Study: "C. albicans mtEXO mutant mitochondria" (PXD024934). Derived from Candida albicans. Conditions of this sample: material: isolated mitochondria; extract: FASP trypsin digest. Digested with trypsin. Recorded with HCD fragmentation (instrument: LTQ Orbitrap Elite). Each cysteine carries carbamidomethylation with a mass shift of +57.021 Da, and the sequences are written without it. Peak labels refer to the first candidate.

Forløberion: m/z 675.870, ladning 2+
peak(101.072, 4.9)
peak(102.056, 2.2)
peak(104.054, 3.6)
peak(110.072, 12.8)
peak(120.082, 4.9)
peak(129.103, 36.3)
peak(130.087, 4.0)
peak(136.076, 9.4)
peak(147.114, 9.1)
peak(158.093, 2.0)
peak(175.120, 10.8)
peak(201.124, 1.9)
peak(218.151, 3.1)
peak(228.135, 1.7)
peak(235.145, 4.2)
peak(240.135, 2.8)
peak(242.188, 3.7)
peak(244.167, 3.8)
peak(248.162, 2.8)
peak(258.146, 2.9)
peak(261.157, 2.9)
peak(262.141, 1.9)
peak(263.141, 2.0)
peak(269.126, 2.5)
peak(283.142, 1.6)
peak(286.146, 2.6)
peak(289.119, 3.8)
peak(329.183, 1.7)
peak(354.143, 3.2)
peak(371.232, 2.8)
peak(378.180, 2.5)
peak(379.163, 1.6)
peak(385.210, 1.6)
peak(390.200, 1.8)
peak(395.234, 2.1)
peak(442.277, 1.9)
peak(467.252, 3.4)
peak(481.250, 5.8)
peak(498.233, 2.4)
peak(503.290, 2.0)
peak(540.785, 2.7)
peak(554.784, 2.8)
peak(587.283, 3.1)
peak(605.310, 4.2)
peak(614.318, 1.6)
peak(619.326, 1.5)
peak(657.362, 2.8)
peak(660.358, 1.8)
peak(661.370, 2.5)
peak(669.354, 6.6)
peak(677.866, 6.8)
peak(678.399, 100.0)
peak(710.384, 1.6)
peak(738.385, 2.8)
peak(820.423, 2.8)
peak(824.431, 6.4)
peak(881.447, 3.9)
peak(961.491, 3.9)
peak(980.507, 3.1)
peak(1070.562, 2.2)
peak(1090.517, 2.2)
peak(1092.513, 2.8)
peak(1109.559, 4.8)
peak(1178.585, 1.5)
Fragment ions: 147.114 [y1], 261.157 [y2], 390.200 [y3], 503.290 [y4], 881.447 [y7], 980.507 [y8], 1109.559 [y9], 619.326 [y10++], 242.188 [b2], 371.232 [b3], 129.103 [y1-H2O], 130.087 [y1-NH3], 614.318 [y5-NH3], 1092.513 [y9-NH3], 101.072 [Q immonium], 102.056 [E immonium], 136.076 [Y immonium]
Peptide candidates:
1) LKEVSYQLENK: 0.99
Chemical formula: C60H99N15O20
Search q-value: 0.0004
Protein match: Myosin 2 (MYO2, Q5AKW2)
Organism: Candida albicans
Neutral mass: 1349.725 Da
Order not fixed by the main ion series: S5-Q7